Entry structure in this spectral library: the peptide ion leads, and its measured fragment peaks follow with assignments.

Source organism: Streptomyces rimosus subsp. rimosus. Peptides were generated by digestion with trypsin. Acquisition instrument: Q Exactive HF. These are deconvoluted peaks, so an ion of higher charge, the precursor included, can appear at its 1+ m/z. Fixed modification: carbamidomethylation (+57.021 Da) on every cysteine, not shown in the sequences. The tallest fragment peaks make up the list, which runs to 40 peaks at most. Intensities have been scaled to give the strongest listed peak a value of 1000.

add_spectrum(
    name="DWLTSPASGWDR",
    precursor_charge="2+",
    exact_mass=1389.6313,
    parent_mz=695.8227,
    mzs=[102.056, 110.072, 120.081, 130.066, 132.081, 143.046, 147.113, 159.092, 175.119, 187.087, 191.118, 197.129, 215.140, 219.113, 227.101, 259.093, 274.119, 284.104, 296.198, 302.114, 348.156, 385.256, 415.198, 477.198, 498.236, 533.247, 555.387, 557.310, 615.359, 620.280, 691.317, 728.445, 779.370, 788.370, 816.501, 875.403, 878.439, 915.569, 976.450, 1089.535],
    intensities=[83, 93, 380, 110, 81, 118, 66, 150, 336, 108, 181, 84, 81, 214, 61, 86, 706, 221, 71, 1000, 104, 151, 110, 66, 75, 61, 160, 70, 129, 66, 73, 73, 100, 901, 304, 547, 135, 132, 862, 348],
    ion=["", "", "", "", "", "", "", "W immonium", "y1", "", "", "int(LT-H2O)", "int(LT)", "", "", "", "a2", "b2-H2O", "", "b2", "", "", "b3", "", "b4-H2O", "y4", "", "", "", "y5", "y6", "", "", "y7", "", "y8", "", "", "y9", "y10"]
)
Reliability: confident

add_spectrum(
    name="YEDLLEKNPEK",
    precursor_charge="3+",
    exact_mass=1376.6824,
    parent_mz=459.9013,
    mzs=[102.056, 110.071, 119.049, 129.103, 130.087, 136.076, 147.044, 147.113, 157.097, 173.129, 175.104, 175.120, 191.081, 201.124, 203.103, 215.139, 229.118, 245.077, 258.145, 265.119, 272.134, 273.119, 274.188, 293.113, 357.213, 358.163, 373.210, 408.139, 442.238, 443.225, 485.273, 487.250, 598.813, 604.371, 615.345, 618.325, 717.426, 744.390, 857.475, 1085.591],
    intensities=[83, 67, 69, 228, 179, 1000, 101, 138, 56, 93, 59, 360, 79, 206, 76, 64, 74, 97, 44, 175, 54, 53, 171, 44, 55, 45, 147, 59, 80, 111, 53, 60, 52, 94, 77, 64, 120, 179, 217, 43],
    ion=["E immonium", "", "", "y1-H2O", "y1-NH3", "Y immonium", "", "y1", "", "", "", "", "", "int(DL-CO)", "", "", "int(DL)", "int(ED)", "y2-H2O", "a2", "", "", "", "b2", "", "int(EDL)", "y3", "b3", "", "", "int(LEKN)", "y4", "y10-H2O(2+)", "", "y5", "", "", "y6", "y7", "y9"]
)
Reliability: confident

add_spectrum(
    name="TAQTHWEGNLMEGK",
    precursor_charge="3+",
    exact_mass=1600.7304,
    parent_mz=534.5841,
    mzs=[115.087, 129.103, 130.066, 130.087, 143.082, 145.098, 147.113, 159.092, 173.092, 186.124, 204.135, 230.078, 234.146, 239.114, 244.166, 272.125, 301.115, 305.182, 315.166, 324.147, 333.177, 350.145, 385.208, 464.218, 517.225, 536.225, 572.306, 577.302, 685.389, 748.367, 798.470, 836.338, 877.409, 927.522, 949.421, 1063.489, 1200.551, 1301.601, 1411.638, 1500.692],
    intensities=[104, 238, 62, 104, 202, 1000, 161, 106, 317, 101, 465, 65, 63, 134, 218, 178, 80, 70, 258, 61, 180, 110, 72, 226, 67, 75, 278, 77, 201, 194, 93, 70, 200, 53, 89, 358, 280, 81, 263, 95],
    ion=["", "y1-H2O", "", "y1-NH3", "", "a2", "y1", "W immonium", "b2", "y2-H2O", "y2", "", "", "int(TH)", "", "", "int(EGN)", "", "y3-H2O", "int(HW)", "y3", "", "", "y4", "", "", "", "y5", "", "y7", "", "", "y8", "", "", "y9", "y10", "y11", "y12-H2O", "y13"]
)
Reliability: confident